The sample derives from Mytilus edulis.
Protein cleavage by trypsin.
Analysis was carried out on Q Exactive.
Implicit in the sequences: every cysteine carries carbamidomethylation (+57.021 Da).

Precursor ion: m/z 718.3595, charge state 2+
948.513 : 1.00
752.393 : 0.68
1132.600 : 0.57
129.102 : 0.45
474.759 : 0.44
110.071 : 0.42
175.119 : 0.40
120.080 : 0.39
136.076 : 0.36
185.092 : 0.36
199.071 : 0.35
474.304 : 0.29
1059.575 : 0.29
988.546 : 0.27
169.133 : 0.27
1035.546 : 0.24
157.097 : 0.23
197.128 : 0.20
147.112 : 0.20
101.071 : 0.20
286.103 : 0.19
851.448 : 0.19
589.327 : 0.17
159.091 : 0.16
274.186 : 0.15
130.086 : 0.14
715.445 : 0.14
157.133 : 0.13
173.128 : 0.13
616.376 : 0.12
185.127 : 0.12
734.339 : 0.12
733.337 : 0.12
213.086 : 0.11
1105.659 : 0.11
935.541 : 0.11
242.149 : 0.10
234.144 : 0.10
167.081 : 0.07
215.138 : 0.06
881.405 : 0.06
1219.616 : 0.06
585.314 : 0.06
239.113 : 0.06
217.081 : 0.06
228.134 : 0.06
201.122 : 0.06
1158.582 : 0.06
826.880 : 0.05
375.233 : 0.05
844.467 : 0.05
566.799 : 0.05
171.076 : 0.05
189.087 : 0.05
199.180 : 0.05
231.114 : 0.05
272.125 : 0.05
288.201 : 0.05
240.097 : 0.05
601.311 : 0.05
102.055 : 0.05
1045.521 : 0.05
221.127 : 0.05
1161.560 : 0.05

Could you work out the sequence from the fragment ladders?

Taking the precursor at m/z 718.3595 with its charge of 2+, we get a neutral mass of 1434.704 Da.

y ladder as read from the C-terminus, with water plus a proton (19.018) as the base:
y1 175.119: +156.101 = R
y2 288.201: +113.082 = L/I
y3 375.233: +87.032 = S
y4 474.304: +99.071 = V
y5 589.327: +115.023 = D
y6 752.393: +163.066 = Y
y7 851.448: +99.055 = V
y8 948.513: +97.065 = P
y9 1035.546: +87.033 = S
y10 1132.600: +97.054 = P
y11 1219.616: +87.016 = S
Interval from the last y ion to the full peptide (MH+): 216.10 = a gap (residues unknown)

The steps fix [216.10]SPSPVYDVSLR, where a mass stands for residues that they leave open. Leu and Ile weigh the same, so both are written L.

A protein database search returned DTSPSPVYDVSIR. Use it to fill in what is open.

216.10 Da is DT, whose residues add up to 216.075.
The whole peptide comes to 1434.699 Da, against 1434.704 measured.

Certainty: 99%
What each peak is:
136.076  Imm-Y
157.097  internal SP-CO
167.081  internal SP-H2O
169.133  internal PV-CO
173.128  internal SI-CO
175.119  y1+
185.092  internal SP
189.087  a2+
197.128  internal PV
199.071  b2-H2O+
201.122  internal SI
217.081  b2+
272.125  internal SPS
286.103  b3-H2O+
288.201  y2+
375.233  y3+
474.304  y4+
474.759  y8++
566.799  y10++
589.327  y5+
601.311  y11-H2O++
752.393  y6+
851.448  y7+
948.513  y8+
1035.546  y9+
1132.600  y10+
1219.616  y11+